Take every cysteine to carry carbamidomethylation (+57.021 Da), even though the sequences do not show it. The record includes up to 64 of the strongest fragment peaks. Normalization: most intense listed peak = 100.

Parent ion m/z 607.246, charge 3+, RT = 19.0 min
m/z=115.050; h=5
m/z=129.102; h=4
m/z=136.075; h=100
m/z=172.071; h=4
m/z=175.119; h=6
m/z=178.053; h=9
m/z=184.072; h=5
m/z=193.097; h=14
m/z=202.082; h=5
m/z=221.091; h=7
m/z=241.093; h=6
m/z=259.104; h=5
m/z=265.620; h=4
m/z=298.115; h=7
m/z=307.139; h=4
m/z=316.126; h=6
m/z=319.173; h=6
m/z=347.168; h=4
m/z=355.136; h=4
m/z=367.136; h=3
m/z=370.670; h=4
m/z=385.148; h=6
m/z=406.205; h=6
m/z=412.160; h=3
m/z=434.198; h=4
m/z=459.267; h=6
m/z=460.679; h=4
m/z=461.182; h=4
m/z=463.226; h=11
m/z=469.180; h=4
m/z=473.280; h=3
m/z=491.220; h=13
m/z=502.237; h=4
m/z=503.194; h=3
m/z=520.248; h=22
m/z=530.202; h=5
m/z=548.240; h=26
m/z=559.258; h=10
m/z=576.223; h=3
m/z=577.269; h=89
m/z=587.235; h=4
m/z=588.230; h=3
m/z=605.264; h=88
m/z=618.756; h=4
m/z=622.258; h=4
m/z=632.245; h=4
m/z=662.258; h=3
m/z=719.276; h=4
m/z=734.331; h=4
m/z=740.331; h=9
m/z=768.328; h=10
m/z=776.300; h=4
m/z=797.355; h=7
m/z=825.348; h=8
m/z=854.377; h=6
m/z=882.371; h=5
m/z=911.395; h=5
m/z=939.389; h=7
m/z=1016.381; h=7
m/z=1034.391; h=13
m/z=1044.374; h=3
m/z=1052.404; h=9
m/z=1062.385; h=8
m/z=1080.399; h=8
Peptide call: GGSGGSYGGGGS[+27.9949]GGGYGGGSGSR - 0.60 or GGSGGSYGGGGSGGGYGGGS[+27.9949]GSR - 0.15 or GGSGGSYGGGGSGGGYGGGSGS[+27.9949]R - 0.05
The peaks do not settle the modification site.
Measured neutral mass: 1818.716 Da
Assigned peaks (first sequence): b(2) at 115.050; Imm-Y at 136.075; int(GGG) at 172.071; y(1) at 175.119; b(3)-H2O at 184.072; int(YG-CO) at 193.097; b(3) at 202.082; int(YG) at 221.091; b(4)-H2O at 241.093; b(4) at 259.104; b(5)-H2O at 298.115; b(5) at 316.126; y(3) at 319.173; y(8)^2 at 370.670; b(6)-H2O at 385.148; y(4) at 406.205; y(5) at 463.226; y(6)-H2O at 502.237; y(6) at 520.248; y(7)-H2O at 559.258; y(7) at 577.269; y(16)-H2O^2 at 618.756; b(9)-H2O at 662.258; b(10)-H2O at 719.276; y(8) at 740.331; b(11)-H2O at 776.300; y(9) at 797.355; y(10) at 854.377; y(11) at 911.395; a(15) at 1052.404; b(15)-H2O at 1062.385; b(15) at 1080.399

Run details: Organism: Mus musculus. Experimental condition: material: keratinocytes; genotype: Cre-inducible TurboID-MAP3K1 transgenic. Proteolytic enzyme: trypsin. Note that the data were acquired on Orbitrap Eclipse with HCD fragmentation.